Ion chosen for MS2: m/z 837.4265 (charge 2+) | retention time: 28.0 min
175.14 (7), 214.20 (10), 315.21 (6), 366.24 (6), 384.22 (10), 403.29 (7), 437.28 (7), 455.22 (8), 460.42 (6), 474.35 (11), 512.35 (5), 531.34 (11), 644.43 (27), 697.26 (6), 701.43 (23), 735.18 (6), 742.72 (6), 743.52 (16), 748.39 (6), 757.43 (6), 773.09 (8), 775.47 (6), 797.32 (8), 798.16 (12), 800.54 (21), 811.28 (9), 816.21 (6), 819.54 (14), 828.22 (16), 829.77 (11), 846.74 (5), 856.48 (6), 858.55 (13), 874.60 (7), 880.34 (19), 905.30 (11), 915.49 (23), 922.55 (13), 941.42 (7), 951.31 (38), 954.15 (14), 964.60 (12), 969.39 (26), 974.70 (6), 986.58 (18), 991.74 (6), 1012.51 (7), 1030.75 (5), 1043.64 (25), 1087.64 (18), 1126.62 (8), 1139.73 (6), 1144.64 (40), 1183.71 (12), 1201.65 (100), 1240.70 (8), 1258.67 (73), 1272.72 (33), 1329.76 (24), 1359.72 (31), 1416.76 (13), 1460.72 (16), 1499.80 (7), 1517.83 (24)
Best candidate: [+57.0215]-VGTSAGGTQDVGLAVER
Estimated confidence: 70%
Alternatives: something else [30%]
Measured neutral mass: 1672.838 Da
Peak labels:
mz,ion
175.14,y1
214.20,b2
315.21,b3
384.22,b4-H2O
403.29,y3
455.22,b5-H2O
474.35,y4
512.35,b6-H2O
644.43,y6
743.52,y7
858.55,y8
986.58,y9
1012.51,b11-H2O
1087.64,y10
1126.62,y11-H2O
1144.64,y11
1183.71,y12-H2O or b13-NH3
1201.65,y12
1272.72,y13
1359.72,y14
1460.72,y15
1517.83,y16

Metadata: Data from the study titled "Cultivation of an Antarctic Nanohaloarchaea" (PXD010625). Conditions of this sample: run type: fraction series; organism: Candidatus Nanohaloarchaeum antarcticus with Halorubrum lacusprofundi (enrichment co-culture); material: cells (whole cell protein extract); extract: SDS-PAGE gel slice, in-gel trypsin digest; fraction: gel slice below 52 kDa. The peptides come from proteins digested with trypsin. Acquisition was done on Orbitrap Fusion Lumos. Fragment m/z values are accurate only to about 0.5.